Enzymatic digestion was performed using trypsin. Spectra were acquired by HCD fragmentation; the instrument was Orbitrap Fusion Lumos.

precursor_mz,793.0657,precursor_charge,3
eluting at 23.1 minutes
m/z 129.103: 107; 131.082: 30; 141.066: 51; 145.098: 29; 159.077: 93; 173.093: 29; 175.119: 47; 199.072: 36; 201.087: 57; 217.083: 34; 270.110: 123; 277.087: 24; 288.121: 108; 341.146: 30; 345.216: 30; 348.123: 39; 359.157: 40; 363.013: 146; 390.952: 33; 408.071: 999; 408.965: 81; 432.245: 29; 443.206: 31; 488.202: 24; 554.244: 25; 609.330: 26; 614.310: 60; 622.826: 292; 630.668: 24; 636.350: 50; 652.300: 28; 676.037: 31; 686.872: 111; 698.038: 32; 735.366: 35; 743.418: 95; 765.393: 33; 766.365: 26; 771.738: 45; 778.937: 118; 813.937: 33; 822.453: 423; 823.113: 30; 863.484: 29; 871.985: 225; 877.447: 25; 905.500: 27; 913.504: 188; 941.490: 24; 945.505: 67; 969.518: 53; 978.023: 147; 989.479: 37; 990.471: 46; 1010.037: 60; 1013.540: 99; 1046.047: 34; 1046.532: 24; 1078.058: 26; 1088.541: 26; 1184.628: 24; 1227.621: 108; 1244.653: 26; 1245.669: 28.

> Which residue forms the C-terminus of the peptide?
Arginine (R).

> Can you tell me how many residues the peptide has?
21 residues long.

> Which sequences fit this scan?
#1 ASEAEM[+15.9949]VSAIKPPREEFLNSR: secure

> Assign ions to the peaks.
131.082 (a2), 141.066 (b2-18), 159.077 (b2), 173.093 (int(EA-28)), 175.119 (y1), 199.072 (int(SE-18)), 201.087 (int(EA)), 217.083 (int(SE)), 270.110 (b3-18), 277.087 (int(EM[+15.9949])), 288.121 (b3), 341.146 (b4-18), 348.123 (int(AEM[+15.9949])), 359.157 (b4), 488.202 (b5), 614.310 (y10-17^2+), 622.826 (y10^2+), 636.350 (y5), 686.872 (y11^2+), 743.418 (y12^2+), 765.393 (y6), 771.738 (precursor-64^3+), 778.937 (y13^2+), 813.937 (y14-17^2+), 822.453 (y14^2+), 871.985 (y15^2+), 913.504 (y16-64^2+), 945.505 (y16^2+), 1227.621 (y10-17), 1244.653 (y10)

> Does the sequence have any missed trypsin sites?
Missed sites: 1, after R14.

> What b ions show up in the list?
b2, b3, b4 and b5.

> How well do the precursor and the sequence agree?
Theoretical m/z 793.0654; mass error +0.4 ppm.

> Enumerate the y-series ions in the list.
y1, y5, y6, y10, y11, y12, y13, y14, y15 and y16.